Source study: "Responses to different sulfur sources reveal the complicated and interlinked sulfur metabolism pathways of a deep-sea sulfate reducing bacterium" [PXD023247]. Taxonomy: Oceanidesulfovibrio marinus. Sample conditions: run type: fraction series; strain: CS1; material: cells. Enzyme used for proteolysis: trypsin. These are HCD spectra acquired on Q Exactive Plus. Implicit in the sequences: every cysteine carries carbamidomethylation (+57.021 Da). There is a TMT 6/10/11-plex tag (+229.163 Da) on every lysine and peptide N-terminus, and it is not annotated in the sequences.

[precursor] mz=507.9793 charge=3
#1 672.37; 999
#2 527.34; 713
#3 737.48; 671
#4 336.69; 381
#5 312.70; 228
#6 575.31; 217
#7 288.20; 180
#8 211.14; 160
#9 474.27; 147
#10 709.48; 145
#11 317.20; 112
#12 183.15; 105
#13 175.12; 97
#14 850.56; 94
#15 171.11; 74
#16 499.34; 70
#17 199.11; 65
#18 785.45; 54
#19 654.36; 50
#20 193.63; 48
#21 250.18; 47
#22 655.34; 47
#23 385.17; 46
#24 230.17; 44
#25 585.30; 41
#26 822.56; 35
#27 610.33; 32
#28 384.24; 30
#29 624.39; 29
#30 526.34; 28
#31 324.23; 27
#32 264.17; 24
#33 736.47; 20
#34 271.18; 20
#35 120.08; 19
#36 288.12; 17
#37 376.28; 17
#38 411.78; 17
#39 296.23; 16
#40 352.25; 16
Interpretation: SPIPLIPTGELR (confident, 99%)
Precursor error: +2.1 ppm
Intensity explained: 89%
Observed mass: 1520.916 Da
Stretches of unproven order: P2-I3, G9-E10
Assigned peaks:
171.11  int(PT-CO)
175.12  y1
183.15  int(PI-CO)
199.11  int(PT)
211.14  int(PI)
230.17  whole tag
271.18  y2-NH3
288.12  int(TGE)
288.20  y2
317.20  b1
324.23  int(IPL)
336.69  y6²⁺
385.17  int(PTGE)
474.27  y4
499.34  a3
527.34  b3
575.31  y5
624.39  b4
654.36  y6-H2O
655.34  y6-NH3
672.37  y6
709.48  a5
737.48  b5
785.45  y7
822.56  a6
850.56  b6